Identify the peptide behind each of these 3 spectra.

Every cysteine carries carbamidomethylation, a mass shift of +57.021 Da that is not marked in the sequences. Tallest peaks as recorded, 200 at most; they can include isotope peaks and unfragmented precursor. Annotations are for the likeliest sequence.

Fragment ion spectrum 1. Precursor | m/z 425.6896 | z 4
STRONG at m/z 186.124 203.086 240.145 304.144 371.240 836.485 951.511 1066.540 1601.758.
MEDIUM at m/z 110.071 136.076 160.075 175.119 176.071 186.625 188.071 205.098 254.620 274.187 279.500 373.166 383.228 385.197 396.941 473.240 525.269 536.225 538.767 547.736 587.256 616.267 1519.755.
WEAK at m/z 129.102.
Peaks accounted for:
- 175.12: y1
- 274.19: y2
- 371.24: y3
- 186.12: y3++
- 383.23: y6++
- 836.49: y7
- 279.50: y7+++
- 951.51: y8
- 1066.54: y9
- 304.14: b2
- 240.15: b2-CH4SO
- 373.17: b3-H3PO4
- 536.23: b4-H3PO4
- 547.74: b9-H3PO4++
- 616.27: b10-H3PO4++
- 110.07: Imm-H
- 136.08: Imm-Y
- 186.63: y3++ isotope
Possible sequences:
  RM[Oxidation]S[Phospho]YDDATRHPVR: 99%

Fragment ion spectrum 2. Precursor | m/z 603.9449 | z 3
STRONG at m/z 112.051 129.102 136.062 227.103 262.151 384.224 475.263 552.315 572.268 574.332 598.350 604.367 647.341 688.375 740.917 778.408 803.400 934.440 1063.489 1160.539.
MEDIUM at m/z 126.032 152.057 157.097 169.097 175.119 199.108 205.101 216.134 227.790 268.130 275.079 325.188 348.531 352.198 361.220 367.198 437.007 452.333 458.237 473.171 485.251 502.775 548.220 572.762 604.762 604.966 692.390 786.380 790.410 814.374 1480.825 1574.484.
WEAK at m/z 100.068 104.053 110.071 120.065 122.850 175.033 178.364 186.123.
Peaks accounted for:
- 175.12: y1
- 262.15: y2
- 361.22: y3
- 475.26: y4
- 574.33: y5
- 688.38: y6
- 803.40: y7
- 934.44: y8
- 1063.49: y9
- 1160.54: y10
- 216.13: b2
- 458.24: y4-NH3
- 786.38: y7-NH3
- 199.11: b2-NH3
- 384.22: b4-H3PO4
- 552.32: b6-H3PO4
- 325.19: b7-H3PO4++
- 778.41: b8-H3PO4
- 169.10: int PA
- 227.10: int PE
- 473.17: int PEMD
- 104.05: Imm-M
Possible sequences:
  SKS[Phospho]VPAPEMDNVNVSR: 95%
  S[Phospho]KSVPAPEMDNVNVSR: 5%
The fragments leave the site open.

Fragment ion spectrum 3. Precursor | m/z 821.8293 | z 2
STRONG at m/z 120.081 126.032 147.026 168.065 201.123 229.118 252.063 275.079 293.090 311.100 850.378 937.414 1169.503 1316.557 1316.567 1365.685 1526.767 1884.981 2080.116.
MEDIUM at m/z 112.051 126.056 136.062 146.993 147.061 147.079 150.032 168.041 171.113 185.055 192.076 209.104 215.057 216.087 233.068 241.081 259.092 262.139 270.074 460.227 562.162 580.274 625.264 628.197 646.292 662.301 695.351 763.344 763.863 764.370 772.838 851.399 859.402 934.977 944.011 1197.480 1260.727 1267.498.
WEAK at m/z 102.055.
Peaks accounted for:
- 262.14: y2
- 662.30: y6
- 763.34: y7
- 850.38: y8
- 937.41: y9
- 229.12: b2
- 1169.50: y11-H3PO4
- 1316.57: y12-H3PO4
- 201.12: a2
- 772.84: precursor-H3PO4++
- 102.06: Imm-E
- 120.08: Imm-F
Possible sequences:
  VEFS[Phospho]YSSTDDAVDK: 98%

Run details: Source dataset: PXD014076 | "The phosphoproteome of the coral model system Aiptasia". Biological source: Exaiptasia diaphana. Enzyme: trypsin. The software merged each recognised isotope cluster into one peak at charge 1.